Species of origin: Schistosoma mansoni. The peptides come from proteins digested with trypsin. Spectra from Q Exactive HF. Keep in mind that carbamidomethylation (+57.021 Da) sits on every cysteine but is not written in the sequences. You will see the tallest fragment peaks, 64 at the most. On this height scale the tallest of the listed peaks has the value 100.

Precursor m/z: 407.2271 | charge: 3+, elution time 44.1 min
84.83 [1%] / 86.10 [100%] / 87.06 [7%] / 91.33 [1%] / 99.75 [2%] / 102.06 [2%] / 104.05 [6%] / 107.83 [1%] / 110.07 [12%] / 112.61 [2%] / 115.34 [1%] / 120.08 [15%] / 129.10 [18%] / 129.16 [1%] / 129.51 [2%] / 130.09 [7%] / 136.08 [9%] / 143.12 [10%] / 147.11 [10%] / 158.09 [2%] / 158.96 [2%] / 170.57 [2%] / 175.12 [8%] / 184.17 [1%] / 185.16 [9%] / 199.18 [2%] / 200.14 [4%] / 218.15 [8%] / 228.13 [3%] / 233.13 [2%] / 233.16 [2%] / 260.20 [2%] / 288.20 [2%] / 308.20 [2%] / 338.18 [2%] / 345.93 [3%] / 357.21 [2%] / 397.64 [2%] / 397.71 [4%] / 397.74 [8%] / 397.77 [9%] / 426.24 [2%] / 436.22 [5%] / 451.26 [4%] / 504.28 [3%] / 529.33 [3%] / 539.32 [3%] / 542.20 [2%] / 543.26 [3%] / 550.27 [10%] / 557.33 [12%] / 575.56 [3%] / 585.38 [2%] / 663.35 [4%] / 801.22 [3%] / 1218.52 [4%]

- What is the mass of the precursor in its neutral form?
  1218.659 Da, where the mass equals 3 times (m/z − 1.00728).

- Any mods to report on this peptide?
  No reportable modification.

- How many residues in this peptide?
  Number of residues: 11.

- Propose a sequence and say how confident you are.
  KLDSIINSMAK - 0.99

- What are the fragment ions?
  [(86.10, "immonium L/I"), (129.10, "y1-H2O"), (557.33, "b5"), (147.11, "y1"), (550.27, "y5"), (218.15, "y2"), (87.06, "immonium N"), (130.09, "y1-NH3"), (104.05, "immonium M"), (436.22, "y4"), (663.35, "y6"), (200.14, "y2-H2O"), (539.32, "b5-H2O"), (228.13, "IN internal"), (529.33, "a5"), (426.24, "b4-H2O"), (357.21, "b3")]

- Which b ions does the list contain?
  b3 and b5.